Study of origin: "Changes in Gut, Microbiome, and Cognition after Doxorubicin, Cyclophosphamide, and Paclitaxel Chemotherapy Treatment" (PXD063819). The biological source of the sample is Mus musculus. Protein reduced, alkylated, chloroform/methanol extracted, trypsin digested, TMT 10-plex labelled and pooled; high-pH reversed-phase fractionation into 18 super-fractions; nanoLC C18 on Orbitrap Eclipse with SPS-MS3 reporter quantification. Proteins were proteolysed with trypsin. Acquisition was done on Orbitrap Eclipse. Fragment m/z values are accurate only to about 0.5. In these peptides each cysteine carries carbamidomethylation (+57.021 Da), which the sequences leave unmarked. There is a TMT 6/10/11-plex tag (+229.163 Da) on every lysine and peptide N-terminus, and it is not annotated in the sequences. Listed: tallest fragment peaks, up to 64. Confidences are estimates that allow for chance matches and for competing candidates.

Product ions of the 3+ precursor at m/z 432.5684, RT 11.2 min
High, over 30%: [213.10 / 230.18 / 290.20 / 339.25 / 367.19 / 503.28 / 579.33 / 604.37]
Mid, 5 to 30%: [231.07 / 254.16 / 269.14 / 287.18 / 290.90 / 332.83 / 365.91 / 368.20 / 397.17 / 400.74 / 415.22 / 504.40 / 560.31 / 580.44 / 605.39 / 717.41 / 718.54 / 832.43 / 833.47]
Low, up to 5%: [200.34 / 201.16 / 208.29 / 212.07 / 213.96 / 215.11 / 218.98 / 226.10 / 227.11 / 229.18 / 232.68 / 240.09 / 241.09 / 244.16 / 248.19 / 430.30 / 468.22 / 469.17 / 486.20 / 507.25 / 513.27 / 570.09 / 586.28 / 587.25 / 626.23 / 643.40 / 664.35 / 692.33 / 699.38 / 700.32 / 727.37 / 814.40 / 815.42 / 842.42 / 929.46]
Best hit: HPDITAQER
Match confidence: very high, 99%
Chemical formula: C52[13C]4H91N16[15N]O18 | Monoisotopic mass: 1294.6833 Da | Bond coverage: 5 of 8 | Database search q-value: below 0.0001 | Residues the ladder does not order: A6-R9
Interpreted peaks:
503.28,y4
604.37,y5
717.41,y6
832.43,y7
929.46,y8
367.19,b1
232.68,b2(2+)
579.33,b3
290.20,b3(2+)
692.33,b4
397.17,b5(2+)
287.18,y2-NH3
415.22,y3-NH3
486.20,y4-NH3
586.28,y5-H2O
587.25,y5-NH3
699.38,y6-H2O
814.40,y7-H2O
339.25,a1
368.20,b1 M+1
504.40,y4 M+1
580.44,b3 M+1
605.39,y5 M+1
718.54,y6 M+1
833.47,y7 M+1